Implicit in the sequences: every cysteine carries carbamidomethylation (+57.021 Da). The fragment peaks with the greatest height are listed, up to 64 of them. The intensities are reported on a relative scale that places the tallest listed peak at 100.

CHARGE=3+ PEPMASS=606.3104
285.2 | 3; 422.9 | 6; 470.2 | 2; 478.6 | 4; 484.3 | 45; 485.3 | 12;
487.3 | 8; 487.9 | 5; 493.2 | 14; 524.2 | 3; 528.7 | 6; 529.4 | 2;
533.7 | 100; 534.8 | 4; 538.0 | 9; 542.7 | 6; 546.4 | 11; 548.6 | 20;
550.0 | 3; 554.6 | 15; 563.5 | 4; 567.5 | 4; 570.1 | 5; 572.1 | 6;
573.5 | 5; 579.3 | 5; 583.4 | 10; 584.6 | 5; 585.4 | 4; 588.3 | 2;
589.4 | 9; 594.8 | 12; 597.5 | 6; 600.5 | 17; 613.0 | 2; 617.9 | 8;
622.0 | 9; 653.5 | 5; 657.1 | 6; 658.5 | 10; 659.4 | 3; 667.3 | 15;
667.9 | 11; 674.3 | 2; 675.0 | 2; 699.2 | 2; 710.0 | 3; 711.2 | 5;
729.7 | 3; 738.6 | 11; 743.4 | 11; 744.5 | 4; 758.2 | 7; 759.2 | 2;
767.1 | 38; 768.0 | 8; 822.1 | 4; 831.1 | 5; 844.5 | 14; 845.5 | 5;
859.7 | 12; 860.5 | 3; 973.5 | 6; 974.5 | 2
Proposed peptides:
1) VGQGGARM(ox)AETCVPVLR, probability 99%
Calculated monoisotopic mass: 1815.9084 Da
Precursor error: +0.5 ppm
Intensity explained: 43%
Cleavages seen: 10 of 16
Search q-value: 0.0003
From protein: Uromodulin (UMOD, P07911)
Position in protein: 206-222
Protein's organism: Homo sapiens
Observed mass: 1815.909 Da
Order not fixed by the main ion series: R7-E10, P14-R17
Assigned peaks: 484.3 -> y4 | 583.4 -> y5 +V | 743.4 -> y6 +C | 844.5 -> y7 +T | 710.0 -> y12++ | 738.6 -> y13++ +G | 767.1 -> y14++ +G | 554.6 -> y15+++ +Q | 859.7 -> y16++ +G | 285.2 -> b3 +VGQ | 470.2 -> b6 +GGA | 538.0 -> b11++ | 617.9 -> b12++ +C | 667.3 -> b13++ +V | 658.5 -> b13-H2O++ | 487.3 -> y8++ or b10++ | 600.5 -> precursor-H2O+++ | 485.3 -> y4 iso1 | 584.6 -> y5 iso1 | 744.5 -> y6 iso1 | 845.5 -> y7 iso1

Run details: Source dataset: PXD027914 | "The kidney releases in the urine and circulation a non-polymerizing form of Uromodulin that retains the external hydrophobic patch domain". Species sampled: Homo sapiens. The sample: method: Orbitrap Fusion Lumos, chymotrypsin digest, CID. Peptides were produced with chymotrypsin as the protease. Precursors were fragmented using CID. The fragment scans are low resolution (about ±0.5 m/z).